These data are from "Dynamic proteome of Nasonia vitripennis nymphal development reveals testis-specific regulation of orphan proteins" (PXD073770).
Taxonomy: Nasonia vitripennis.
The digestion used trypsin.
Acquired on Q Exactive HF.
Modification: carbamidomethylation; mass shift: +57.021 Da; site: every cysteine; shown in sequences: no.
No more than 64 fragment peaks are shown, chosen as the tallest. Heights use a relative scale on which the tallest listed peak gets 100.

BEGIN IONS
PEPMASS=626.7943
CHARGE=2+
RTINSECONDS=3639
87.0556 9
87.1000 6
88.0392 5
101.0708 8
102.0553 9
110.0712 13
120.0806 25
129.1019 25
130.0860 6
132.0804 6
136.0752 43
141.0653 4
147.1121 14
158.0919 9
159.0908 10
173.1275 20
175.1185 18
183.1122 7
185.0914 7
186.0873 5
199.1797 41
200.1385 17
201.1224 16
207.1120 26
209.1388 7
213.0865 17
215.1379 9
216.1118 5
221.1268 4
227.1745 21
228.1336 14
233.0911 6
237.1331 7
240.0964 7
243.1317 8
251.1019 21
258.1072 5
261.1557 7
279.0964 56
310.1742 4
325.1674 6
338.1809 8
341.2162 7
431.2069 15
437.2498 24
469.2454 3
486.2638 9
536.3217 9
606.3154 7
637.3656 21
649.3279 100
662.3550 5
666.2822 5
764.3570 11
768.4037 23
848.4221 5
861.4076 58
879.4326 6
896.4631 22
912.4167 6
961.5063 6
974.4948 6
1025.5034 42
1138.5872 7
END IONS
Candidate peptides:
  YDLPDPDVYR | 99%
PTMs: none
Calculated monoisotopic mass: 1251.5772 Da
Error: -2.5 ppm
Bonds covered: 7 of 9
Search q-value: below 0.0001
Neutral mass: 1251.574 Da
Interpreted peaks:
175.1185  y_1
338.1809  y_2
437.2498  y_3
649.3279  y_5
325.1674  y_5^2
764.3570  y_6
861.4076  y_7
431.2069  y_7^2
974.4948  y_8
279.0964  b_2
158.0919  y_1-17
251.1019  a_2
88.0392  imm(D)
136.0752  imm(Y)
Probable second peptide in the scan: ILEQMTVVYR, 2+, precursor 626.34. Ions: b_2 227.1745, y_5 637.3656, y_6 768.4037, y_7 896.4631, y_8 1025.5034, y_9 1138.5872